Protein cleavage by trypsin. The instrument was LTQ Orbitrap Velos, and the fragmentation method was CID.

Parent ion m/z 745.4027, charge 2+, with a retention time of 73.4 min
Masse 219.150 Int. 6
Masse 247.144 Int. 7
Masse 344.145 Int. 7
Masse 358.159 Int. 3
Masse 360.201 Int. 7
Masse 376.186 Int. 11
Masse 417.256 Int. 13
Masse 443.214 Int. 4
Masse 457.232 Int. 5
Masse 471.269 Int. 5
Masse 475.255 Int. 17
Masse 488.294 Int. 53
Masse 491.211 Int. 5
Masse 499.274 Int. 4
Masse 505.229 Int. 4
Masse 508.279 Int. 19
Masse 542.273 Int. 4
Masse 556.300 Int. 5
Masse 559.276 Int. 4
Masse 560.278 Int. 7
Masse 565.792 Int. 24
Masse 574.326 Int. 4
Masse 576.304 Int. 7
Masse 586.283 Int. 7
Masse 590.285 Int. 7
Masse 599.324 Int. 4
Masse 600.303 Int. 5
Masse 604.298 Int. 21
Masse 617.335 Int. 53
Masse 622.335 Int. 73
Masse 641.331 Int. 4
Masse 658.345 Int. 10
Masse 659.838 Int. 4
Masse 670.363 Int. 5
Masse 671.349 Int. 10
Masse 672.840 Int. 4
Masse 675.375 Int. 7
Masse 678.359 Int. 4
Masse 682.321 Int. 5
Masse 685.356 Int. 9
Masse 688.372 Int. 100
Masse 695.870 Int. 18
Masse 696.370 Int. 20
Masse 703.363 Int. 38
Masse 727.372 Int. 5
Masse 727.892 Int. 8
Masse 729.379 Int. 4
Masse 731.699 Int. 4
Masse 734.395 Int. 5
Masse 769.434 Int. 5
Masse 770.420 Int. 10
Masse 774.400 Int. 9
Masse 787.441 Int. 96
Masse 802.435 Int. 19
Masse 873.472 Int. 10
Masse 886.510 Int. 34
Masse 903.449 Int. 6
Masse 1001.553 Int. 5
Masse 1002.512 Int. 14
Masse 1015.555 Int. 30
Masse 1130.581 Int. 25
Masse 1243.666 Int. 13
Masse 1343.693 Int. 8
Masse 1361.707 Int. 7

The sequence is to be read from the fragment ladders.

Charge 2+ and m/z 745.4027 put the neutral mass of the precursor at 1488.791 Da.

The y series goes from the C-terminus, and its starting value is water plus a proton (19.018):
y? 417.256: +398.238 = unidentified residues
y? 488.294: +71.038 = A
y? 617.335: +129.041 = E
y? 688.372: +71.037 = A
y? 787.441: +99.069 = V
y? 886.510: +99.069 = V
y? 1015.555: +129.045 = E
y? 1130.581: +115.026 = D
y? 1243.666: +113.085 = L/I
Subtract the last y ion from the whole peptide (MH+): 246.13 = a gap that fits F + V (order open)

b fragments, read from the N-terminus, starting with one proton (1.007):
b2 247.144: +246.137 = a gap that fits F + V (order open)
b4 475.255: +228.111 = a gap that fits D + L/I, or E + V, or M + P (order open)
b5 604.298: +129.043 = E
b6 703.363: +99.065 = V
b7 802.435: +99.072 = V
b8 873.472: +71.037 = A
b9 1002.512: +129.040 = E
b? 1343.693: +341.181 = unidentified residues
Last b ion to MH+ minus water: 128.09 = K

b 1343.693 plus y 417.256 differs from the neutral mass plus two protons by 270.14 = a gap that fits N + R (order open)

What the steps support is {246.137}LDEVVAEA{270.14}K; they leave the rest open. Mass does not tell L from I, so L stands for either.

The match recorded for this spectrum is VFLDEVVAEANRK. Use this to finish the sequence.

VF weighs 246.137, for the gap of 246.137.
NR weighs 270.144, for the gap of 270.14.
Total: 1488.794 Da calculated, 1488.791 Da from the precursor.

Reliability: confident, 99%
Marked peaks: {"417.256": "y3", "488.294": "y4", "617.335": "y5", "688.372": "y6", "787.441": "y7", "886.510": "y8", "1015.555": "y9", "508.279": "y9²⁺", "1130.581": "y10", "565.792": "y10²⁺", "1243.666": "y11", "622.335": "y11²⁺", "695.870": "y12²⁺", "247.144": "b2", "475.255": "b4", "604.298": "b5", "703.363": "b6", "802.435": "b7", "873.472": "b8", "1002.512": "b9", "1343.693": "b12", "471.269": "y4-NH3", "599.324": "y5-H2O", "670.363": "y6-H2O", "671.349": "y6-NH3", "769.434": "y7-H2O", "770.420": "y7-NH3", "499.274": "y9-H2O²⁺", "586.283": "b5-H2O", "685.356": "b6-H2O", "219.150": "a2", "576.304": "a5", "675.375": "a6", "344.145": "int. DEV", "358.159": "int. LDE", "376.186": "int. FLD", "443.214": "int. DEVV", "457.232": "int. LDEV", "505.229": "int. FLDE", "696.370": "y12²⁺+i"}